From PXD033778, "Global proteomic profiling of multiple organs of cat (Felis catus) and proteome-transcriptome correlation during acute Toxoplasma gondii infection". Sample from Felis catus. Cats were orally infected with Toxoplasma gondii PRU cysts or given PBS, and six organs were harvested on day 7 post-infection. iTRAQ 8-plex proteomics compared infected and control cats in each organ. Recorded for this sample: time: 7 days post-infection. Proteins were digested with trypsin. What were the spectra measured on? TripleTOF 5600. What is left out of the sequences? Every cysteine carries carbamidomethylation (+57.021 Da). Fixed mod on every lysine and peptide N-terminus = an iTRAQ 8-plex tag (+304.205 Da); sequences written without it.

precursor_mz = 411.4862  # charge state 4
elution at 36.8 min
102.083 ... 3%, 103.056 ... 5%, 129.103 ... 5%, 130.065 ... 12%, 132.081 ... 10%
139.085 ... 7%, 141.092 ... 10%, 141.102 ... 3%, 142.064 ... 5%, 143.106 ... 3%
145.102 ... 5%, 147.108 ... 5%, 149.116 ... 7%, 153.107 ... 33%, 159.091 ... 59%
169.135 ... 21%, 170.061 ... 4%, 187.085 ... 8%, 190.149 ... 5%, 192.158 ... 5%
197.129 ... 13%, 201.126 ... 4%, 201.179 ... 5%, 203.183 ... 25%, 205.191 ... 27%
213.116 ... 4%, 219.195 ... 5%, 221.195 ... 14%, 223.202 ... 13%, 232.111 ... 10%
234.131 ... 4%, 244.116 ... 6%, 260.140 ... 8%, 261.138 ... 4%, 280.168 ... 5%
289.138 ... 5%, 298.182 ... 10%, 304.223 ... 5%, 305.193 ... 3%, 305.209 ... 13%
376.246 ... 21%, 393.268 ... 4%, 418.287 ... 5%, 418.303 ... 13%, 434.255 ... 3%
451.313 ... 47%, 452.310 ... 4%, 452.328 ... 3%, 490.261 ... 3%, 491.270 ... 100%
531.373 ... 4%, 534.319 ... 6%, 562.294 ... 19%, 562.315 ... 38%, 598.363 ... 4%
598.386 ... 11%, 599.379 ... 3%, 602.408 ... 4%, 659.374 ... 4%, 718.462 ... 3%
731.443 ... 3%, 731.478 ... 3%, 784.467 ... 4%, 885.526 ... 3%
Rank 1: ADAPVTWFK
Estimated confidence: very strong, 99%
PTMs: only the fixed ones; Molecular formula: C64[13C]14H119N17[15N]2O19; Precursor error: -11.1 ppm; Matched intensity: 46%; Organism: Felis catus; Residues whose order the peaks leave open: none
Annotation: 159.091 -> Imm-W, 169.135 -> internal-PV-CO, 197.129 -> internal-PV, 376.246 -> b1, 434.255 -> y4-H2O^2, 451.313 -> y1, 491.270 -> b2, 534.319 -> a3, 562.315 -> b3, 598.386 -> y2, 659.374 -> b4, 784.467 -> y3, 885.526 -> y4